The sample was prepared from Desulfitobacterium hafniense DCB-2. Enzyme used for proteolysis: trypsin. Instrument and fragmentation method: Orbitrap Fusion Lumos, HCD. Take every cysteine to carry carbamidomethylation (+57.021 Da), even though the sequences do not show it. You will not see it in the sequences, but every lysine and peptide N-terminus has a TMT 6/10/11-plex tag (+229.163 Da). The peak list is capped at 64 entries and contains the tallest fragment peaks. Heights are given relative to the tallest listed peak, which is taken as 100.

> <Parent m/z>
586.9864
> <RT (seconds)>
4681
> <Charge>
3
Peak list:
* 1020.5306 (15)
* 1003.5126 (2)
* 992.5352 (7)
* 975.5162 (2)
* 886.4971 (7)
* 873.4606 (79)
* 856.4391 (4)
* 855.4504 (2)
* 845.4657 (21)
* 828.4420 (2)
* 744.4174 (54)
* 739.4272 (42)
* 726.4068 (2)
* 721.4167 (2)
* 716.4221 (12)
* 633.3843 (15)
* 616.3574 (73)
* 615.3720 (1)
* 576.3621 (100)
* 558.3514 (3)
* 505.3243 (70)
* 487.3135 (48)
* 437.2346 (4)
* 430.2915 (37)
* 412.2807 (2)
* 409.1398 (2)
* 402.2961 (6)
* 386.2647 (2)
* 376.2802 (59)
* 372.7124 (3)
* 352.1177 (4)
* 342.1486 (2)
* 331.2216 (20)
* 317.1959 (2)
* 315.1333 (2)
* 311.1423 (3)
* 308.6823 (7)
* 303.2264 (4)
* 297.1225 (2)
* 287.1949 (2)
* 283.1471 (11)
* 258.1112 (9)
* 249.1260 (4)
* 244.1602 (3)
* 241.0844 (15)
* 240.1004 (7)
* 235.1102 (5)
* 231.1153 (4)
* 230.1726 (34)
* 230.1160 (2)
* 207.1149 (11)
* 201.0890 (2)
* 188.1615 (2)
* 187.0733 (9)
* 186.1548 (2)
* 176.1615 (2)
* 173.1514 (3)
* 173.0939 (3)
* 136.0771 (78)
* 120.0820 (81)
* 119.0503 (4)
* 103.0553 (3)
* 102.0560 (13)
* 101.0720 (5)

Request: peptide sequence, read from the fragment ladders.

Precursor m/z 586.9864, charge 3+, neutral mass 1757.937 Da.

y series (read from the C-terminus; start 19.018, water plus a proton):
y1 376.2802: +357.2624 = K(+229.16)
y2 505.3243: +129.0441 = E
y3 576.3621: +71.0378 = A
y4 739.4272: +163.0651 = Y
y5 886.4971: +147.0699 = F
The last y ion falls 872.45 short of MH+, which corresponds to an unassigned stretch

The b-ion series, read from the N-terminus, with a start of 1.007 (one proton):
b1 331.2216: +330.2143 = T with the terminal +229.16
b2 430.2915: +99.0699 = V
b3 487.3135: +57.0220 = G
b4 616.3574: +129.0439 = E
b5 744.4174: +128.0600 = Q
b6 873.4606: +129.0432 = E
b7 1020.5306: +147.0700 = F

It matches TVGEQEFYAEK, which is 1757.924 Da by calculation.

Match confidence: secure, 99%
Annotated peaks: 576.3621: y3, 120.0820: imm. F, 873.4606: b6, 136.0771: imm. Y, 616.3574: b4, 505.3243: y2, 376.2802: y1, 744.4174: b5, 487.3135: b3, 739.4272: y4, 430.2915: b2, 230.1726: whole tag, 845.4657: a6, 331.2216: b1, 1020.5306: b7, 102.0560: imm. E, 716.4221: a5, 207.1149: internal YA-CO, 283.1471: internal FY-CO, 258.1112: internal EQ, 187.0733: internal GE, 886.4971: y5, 992.5352: a7, 240.1004: internal EQ-H2O, 402.2961: a2, 101.0720: imm. Q, 235.1102: internal YA, 303.2264: a1, 856.4391: b6-NH3, 558.3514: y3-H2O, 244.1602: y2-H2O++, 173.0939: internal AE-CO, 311.1423: internal FY, 412.2807: b2-H2O, 297.1225: internal GEQ-H2O, 855.4504: b6-H2O, 201.0890: internal AE, 726.4068: b5-H2O, 315.1333: internal GEQ, 230.1160: internal EQ-CO, 721.4167: y4-H2O, 1003.5126: b7-NH3